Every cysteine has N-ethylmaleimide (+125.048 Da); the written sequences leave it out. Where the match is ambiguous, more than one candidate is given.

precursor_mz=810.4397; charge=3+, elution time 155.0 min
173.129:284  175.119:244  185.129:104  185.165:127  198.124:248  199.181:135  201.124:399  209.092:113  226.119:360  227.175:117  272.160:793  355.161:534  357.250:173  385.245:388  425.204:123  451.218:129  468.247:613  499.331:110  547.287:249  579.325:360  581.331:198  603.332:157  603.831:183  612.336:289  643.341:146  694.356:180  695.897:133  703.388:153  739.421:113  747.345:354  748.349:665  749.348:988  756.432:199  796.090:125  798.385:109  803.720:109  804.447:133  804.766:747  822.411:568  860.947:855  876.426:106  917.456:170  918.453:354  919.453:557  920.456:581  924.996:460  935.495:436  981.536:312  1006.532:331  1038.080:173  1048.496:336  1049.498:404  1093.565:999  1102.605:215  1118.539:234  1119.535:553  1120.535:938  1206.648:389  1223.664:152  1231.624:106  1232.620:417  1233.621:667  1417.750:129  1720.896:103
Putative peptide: (+26)-QAELLKPTSTQISAIQDFREK, 0.85
Theoretical neutral mass: 2428.2962 Da | Error: +0.4 ppm | Intensity explained: 57% | Source protein: Adenylyl cyclase-associated protein (capt, Q9VPX6) | Position in protein: 419-439 | Precursor neutral mass: 2428.297 Da
Annotation: [(173.129, "int. IS-CO"), (185.129, "int. AI"), (198.124, "a2"), (199.181, "int. LL-CO"), (201.124, "int. IS"), (209.092, "b2-NH3"), (226.119, "b2"), (227.175, "int. LL"), (272.160, "int. ISA"), (355.161, "b3"), (385.245, "int. ISAI"), (451.218, "b4-NH3"), (468.247, "b4"), (547.287, "y9++"), (579.325, "y4"), (581.331, "b5"), (603.332, "b11-H2O++"), (603.831, "y10++"), (612.336, "b11++"), (694.356, "y5"), (703.388, "b13-H2O++"), (804.447, "b15++"), (804.766, "p-NH3+++"), (822.411, "y6"), (860.947, "y15++"), (924.996, "y16++"), (935.495, "y7"), (981.536, "y17++"), (1006.532, "y8"), (1038.080, "y18++"), (1093.565, "y9"), (1102.605, "y19++"), (1206.648, "y10"), (1223.664, "b11"), (1417.750, "y12-H2O"), (1720.896, "y15")]

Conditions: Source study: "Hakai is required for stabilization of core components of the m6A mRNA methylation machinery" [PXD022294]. Organism: Drosophila melanogaster. Recorded for this sample: strain: S2R+; material: cells; genotype: control knockdown (lacZ dsRNA). Digestion protease: trypsin. Fragmentation by HCD; spectra measured on Q Exactive Plus.